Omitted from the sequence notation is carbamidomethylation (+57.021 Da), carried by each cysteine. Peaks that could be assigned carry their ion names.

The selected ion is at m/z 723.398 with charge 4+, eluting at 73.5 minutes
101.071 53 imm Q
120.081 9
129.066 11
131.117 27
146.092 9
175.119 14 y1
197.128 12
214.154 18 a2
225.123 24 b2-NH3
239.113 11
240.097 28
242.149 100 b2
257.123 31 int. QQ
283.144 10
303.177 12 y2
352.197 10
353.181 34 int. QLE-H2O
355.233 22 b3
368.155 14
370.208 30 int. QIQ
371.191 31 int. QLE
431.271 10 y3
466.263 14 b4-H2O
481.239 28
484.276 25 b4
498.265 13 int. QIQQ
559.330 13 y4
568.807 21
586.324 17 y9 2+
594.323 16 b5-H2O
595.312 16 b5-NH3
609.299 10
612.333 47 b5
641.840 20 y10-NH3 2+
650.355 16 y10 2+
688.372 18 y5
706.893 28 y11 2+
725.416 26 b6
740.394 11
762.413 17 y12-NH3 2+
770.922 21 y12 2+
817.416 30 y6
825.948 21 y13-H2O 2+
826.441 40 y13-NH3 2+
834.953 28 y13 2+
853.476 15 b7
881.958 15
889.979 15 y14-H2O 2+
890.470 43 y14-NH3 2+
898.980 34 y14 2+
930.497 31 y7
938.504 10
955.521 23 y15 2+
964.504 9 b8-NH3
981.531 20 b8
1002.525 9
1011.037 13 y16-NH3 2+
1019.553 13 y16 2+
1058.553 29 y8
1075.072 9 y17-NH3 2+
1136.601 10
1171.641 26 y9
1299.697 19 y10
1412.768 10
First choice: LQLEQIQQLQQQLQLQLEEQKQR
Confidence: 99%
Also possible: nothing close
Modifications: none
Molecular formula: C124H212N38O41
Monoisotopic mass: 2889.5672 Da
Matched intensity: 81%
Protein: Protein bassoon (Bsn, O88737)
Location: 2458-2480
Species: Mus musculus
Order not fixed by the main ion series: L1-Q2

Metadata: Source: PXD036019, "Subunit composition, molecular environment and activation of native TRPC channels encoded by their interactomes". The study's record names Mus musculus and Rattus norvegicus. Sample conditions: material: brain plasma membrane-enriched fraction; genotype: TRPC1 knockout; treatment: affinity purification with anti-TRPC1 antibodies (1A+1B); extract: solubilised in ComplexioLyte CL-91. Proteins were proteolysed with trypsin.